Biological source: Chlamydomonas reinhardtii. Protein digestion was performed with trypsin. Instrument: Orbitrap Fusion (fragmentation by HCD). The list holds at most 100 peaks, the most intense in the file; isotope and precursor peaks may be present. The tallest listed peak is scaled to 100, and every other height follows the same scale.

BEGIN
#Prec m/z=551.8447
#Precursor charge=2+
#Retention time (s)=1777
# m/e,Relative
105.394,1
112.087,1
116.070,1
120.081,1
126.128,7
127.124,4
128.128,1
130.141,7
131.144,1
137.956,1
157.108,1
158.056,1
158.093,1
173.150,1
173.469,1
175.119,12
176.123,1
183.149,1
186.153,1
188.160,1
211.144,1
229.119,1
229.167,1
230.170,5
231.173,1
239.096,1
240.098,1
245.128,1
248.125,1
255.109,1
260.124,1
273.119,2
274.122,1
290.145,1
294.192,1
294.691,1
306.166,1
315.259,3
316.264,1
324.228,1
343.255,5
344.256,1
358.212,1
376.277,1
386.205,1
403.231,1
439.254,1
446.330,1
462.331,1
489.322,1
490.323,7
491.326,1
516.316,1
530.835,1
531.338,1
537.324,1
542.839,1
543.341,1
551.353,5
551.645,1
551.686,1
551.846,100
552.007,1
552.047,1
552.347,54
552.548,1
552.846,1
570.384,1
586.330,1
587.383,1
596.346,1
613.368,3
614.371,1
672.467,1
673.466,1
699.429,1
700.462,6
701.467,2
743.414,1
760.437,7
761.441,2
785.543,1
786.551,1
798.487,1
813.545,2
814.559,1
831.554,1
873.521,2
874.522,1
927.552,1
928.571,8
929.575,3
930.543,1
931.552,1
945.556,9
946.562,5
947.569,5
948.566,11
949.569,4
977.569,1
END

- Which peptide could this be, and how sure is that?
  (+229.16)-IFPIIDR, probability 0.99

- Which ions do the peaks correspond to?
  y1 = 175.119, y2 = 290.145, y3 = 403.231, y4 = 516.316, y5 = 613.368, y6 = 760.437, b1 = 343.255, b2 = 490.323, b3 = 587.383, b4 = 700.462, b5 = 813.545, b6 = 928.571, y1-H2O = 157.108, y1-NH3 = 158.093, y2-NH3 = 273.119, y3-NH3 = 386.205, y5-NH3 = 596.346, y6-NH3 = 743.414, a1 = 315.259, a2 = 462.331, a4 = 672.467, parent-H2O^2+ = 542.839, parent^2+ = 551.846, int PI-CO = 183.149, int PI = 211.144, int ID = 229.119, int FP = 245.128, int PII = 324.228, int FPI = 358.212, int PIID = 439.254, immonium R-NH3 = 112.087, immonium F = 120.081, cleaved tag = 230.170, reporter ion = 126.128, reporter ion = 127.124, reporter ion = 128.128, reporter ion = 130.141, reporter ion = 131.144, y1 13C = 176.123, cleaved tag 13C = 231.173, y2-NH3 13C = 274.122, a1 13C = 316.264, b1 13C = 344.256, b2 13C = 491.326, parent-H2O^2+ 13C = 543.341, parent^2+ 13C = 552.347, parent^2+ 13C2 = 552.846, y5 13C = 614.371, a4 13C = 673.466, b4 13C = 701.467, y6 13C = 761.441, b6 13C = 929.575

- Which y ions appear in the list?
  y1, y2, y3, y4, y5 and y6.

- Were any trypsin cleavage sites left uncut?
  The peptide contains none.

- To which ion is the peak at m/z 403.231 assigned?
  m/z 403.231 is due to y3, that is, the last 3 residues (IDR), charge 1+.

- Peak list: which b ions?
  b1, b2, b3, b4, b5 and b6.